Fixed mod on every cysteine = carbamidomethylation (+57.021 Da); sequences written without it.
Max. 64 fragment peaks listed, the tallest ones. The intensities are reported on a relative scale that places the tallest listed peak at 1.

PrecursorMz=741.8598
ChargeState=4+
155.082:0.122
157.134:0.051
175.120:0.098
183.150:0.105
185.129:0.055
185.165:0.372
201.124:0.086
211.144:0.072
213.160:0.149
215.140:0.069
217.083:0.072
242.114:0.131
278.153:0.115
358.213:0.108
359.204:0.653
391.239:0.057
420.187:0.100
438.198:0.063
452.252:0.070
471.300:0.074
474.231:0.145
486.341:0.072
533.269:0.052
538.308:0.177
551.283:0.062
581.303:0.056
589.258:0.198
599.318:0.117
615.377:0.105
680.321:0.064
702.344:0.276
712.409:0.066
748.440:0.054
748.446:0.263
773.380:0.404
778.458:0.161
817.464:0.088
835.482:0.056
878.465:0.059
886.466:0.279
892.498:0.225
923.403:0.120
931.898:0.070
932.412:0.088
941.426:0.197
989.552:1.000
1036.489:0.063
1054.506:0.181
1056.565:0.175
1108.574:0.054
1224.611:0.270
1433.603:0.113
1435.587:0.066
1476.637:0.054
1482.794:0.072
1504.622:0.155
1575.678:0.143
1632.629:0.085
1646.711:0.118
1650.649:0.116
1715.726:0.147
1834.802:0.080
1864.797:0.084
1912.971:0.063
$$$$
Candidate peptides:
* VLSEDNFESLYNAAASEIPGSPIFIMK + a sodium ion in place of a proton (+21.982 Da) (site open) [0.40]
Neutral mass: 2963.410 Da
Peak identities: y9 = 989.552 | a2 = 185.165 | y8 = 892.498 | y4 = 538.308 | b2 = 213.160 | b16-H2O = 1715.726 | b14 = 1575.678 | internal-PGS = 242.114 | b15 = 1646.711 | internal-PGSPIF = 599.318 | y2 = 278.153 | b12 = 1433.603 | internal-PIF = 358.213 | internal-YNAA = 420.187 | y7-H2O = 817.464 | internal-PIFI = 471.300 | internal-PGSPI = 452.252 | y3 = 391.239 | y7 = 835.482 | y6 = 748.440

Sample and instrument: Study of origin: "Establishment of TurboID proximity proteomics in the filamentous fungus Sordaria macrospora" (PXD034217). Species sampled: Sordaria macrospora. Experimental condition: material: mycelium; medium: Sordaria Westergaard's medium with 50 nM biotin and 40 mg/L arginine; time: 4 days growth; treatment: biotin boost 10 µM, 30 min; extract: biotin affinity purification (Strep-Tactin). Protease: trypsin. The experiment used Q Exactive HF as its mass spectrometer. The peak lists were processed by MaxQuant, which moves fragments of known charge to their 1+ m/z.